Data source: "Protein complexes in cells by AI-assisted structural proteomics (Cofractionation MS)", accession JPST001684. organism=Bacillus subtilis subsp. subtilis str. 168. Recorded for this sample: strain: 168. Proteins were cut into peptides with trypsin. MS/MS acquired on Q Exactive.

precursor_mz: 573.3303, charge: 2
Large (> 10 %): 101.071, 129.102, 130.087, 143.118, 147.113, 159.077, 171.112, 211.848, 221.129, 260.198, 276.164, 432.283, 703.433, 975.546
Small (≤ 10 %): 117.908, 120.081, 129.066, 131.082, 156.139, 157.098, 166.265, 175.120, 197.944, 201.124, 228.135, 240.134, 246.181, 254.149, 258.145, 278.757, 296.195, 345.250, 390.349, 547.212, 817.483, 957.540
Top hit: AVGTNGTLSVVK
How sure: 99%
Mods: none | Precursor mass error: +0.7 ppm | Explained intensity: 72% | Precursor neutral mass: 1144.646 Da | Order not shown by the fragments: A1-V2, G6-L8
Fragment ions: 129.102 (y1-H2O) | 130.087 (y1-NH3) | 131.082 (internal GT-CO) | 143.118 (a2) | 147.113 (y1) | 157.098 (internal VG) | 159.077 (internal GT) | 171.112 (b2) | 201.124 (internal LS) | 228.135 (b3) | 240.134 (internal VGT-H2O) | 246.181 (y2) | 258.145 (internal VGT) | 345.250 (y3) | 432.283 (y4) | 703.433 (y7) | 817.483 (y8) | 957.540 (y10-H2O) | 975.546 (y10)